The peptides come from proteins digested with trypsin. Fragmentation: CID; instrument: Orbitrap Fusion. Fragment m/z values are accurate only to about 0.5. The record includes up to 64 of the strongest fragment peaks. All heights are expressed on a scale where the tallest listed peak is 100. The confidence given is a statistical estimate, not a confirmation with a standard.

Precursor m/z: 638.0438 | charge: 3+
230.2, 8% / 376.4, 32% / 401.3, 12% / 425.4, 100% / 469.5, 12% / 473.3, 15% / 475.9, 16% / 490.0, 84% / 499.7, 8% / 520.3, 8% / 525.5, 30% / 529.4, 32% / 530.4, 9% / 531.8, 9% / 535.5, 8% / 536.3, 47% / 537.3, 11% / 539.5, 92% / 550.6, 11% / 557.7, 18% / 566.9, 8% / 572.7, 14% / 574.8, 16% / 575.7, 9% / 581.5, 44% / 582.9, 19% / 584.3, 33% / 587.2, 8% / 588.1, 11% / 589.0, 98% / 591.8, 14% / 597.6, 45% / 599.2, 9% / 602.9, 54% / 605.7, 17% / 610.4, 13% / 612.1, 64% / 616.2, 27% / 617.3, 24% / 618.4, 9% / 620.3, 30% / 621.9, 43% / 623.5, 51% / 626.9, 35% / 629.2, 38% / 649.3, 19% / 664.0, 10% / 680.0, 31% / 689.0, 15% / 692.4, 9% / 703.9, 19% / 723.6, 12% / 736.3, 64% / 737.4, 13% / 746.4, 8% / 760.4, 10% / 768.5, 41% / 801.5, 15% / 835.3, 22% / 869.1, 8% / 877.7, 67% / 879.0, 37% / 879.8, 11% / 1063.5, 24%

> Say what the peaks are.
376.4 = y(1) +K(tmt); 536.3 = y(2) +C(cam); 649.3 = y(3) +L; 736.3 = y(4) +S; 835.3 = y(5) +V; 1063.5 = y(7) +EV; 587.2 = b(1) +(tmt)-K(tmt); 425.4 = b(3)++ +FD; 490.0 = b(4)++ +E; 539.5 = b(5)++ +V; 589.0 = b(6)++ +V; 689.0 = b(8)++ +SL; 537.3 = y(2) isotope; 737.4 = y(4) isotope

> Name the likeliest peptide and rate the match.
(tmt)-K(tmt)FDEVVSLC(cam)K(tmt)
Confidence: 0.99
Other candidates: none

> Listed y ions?
y1, y2, y3, y4, y5 and y7.

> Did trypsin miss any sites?
missed=1; after K1.